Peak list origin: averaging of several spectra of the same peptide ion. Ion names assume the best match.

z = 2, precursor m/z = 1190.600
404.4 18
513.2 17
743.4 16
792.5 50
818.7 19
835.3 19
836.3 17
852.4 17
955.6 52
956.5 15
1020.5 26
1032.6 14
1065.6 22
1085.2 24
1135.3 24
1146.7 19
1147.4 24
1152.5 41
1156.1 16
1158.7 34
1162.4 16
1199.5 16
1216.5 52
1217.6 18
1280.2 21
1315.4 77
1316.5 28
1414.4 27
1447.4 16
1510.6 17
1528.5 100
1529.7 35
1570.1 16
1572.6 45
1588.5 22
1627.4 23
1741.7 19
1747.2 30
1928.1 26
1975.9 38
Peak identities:
ion	m/z
y3 +TQR	404.4
y7	792.5
y8 +Y	955.6
y10 +NM[Oxidation]	1216.5
y11 +V	1315.4
y12 +V	1414.4
y13 +N	1528.5
y15 +NV	1741.7
y18^2+ +LAN	1020.5
b8	852.4
b10 +NV	1065.6
b14	1588.5
y9-17	1085.2
y10-17	1199.5
y13-18	1510.6
b8-17	835.3
b11-18	1146.7
b11-17	1147.4
y8 13C	956.5
y10 13C	1217.6
y11 13C	1316.5
y13 13C	1529.7
Sequence: LQVLANNVNVVNM[Oxidation]YGTTETQR (confident)
Monoisotopic mass: 2379.1853 Da | Backbone bonds with an ion: 9 of 20 | Protein: L-2-aminoadipate reductase (lys1, P40976) | Residues: 591-611 | Species: Schizosaccharomyces pombe

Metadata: The sample analysed here came from Schizosaccharomyces pombe. Precursor fragmentation: CID. Low-resolution MS/MS; allow 0.5 m/z on fragment masses.